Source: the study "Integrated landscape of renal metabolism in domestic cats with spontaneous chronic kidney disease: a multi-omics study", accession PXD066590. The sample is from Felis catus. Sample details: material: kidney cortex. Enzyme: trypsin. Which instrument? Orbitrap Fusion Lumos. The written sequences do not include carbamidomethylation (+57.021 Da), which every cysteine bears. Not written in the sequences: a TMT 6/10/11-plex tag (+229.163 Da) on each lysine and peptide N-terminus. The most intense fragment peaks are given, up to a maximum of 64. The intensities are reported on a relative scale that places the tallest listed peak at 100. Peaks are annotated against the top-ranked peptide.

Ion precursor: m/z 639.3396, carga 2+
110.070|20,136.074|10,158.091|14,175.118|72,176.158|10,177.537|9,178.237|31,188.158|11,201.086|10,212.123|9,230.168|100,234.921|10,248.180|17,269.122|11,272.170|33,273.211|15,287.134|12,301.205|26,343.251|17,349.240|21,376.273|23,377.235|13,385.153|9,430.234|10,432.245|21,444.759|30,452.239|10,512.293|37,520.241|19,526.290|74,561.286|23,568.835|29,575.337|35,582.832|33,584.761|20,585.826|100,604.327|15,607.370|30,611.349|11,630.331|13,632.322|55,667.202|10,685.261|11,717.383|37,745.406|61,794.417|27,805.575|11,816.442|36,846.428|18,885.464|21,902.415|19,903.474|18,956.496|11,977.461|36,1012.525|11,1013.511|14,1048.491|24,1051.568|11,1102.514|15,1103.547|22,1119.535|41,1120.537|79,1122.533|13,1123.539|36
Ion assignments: 175.118 -> y1; 717.383 -> y7; 846.428 -> y8; 977.461 -> y9; 301.205 -> b1; 432.245 -> b2; 561.286 -> b3; 632.322 -> b4; 745.406 -> b5; 816.442 -> b6; 903.474 -> b7; 1103.547 -> b9; 158.091 -> y1-NH3; 287.134 -> y2-NH3; 885.464 -> b7-H2O; 956.496 -> b8-H2O; 273.211 -> a1; 604.327 -> a4; 630.331 -> precursor-H2O 2+; 230.168 -> cleaved tag
Best hit: AMEALASAER
Estimated probability: 99%
Molecular formula: C50[13C]4H93N14[15N]O18S
Precursor mass error: -0.1 ppm
Matched intensity: 38%
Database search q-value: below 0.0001
From protein: Ribosome receptor lysine/proline rich domain-containing protein (RRBP1, A0ABI7VW53)
Residues: 1119-1128
Species: Felis catus
Neutral mass: 1276.665 Da
Residues the ladder does not order: A8-E9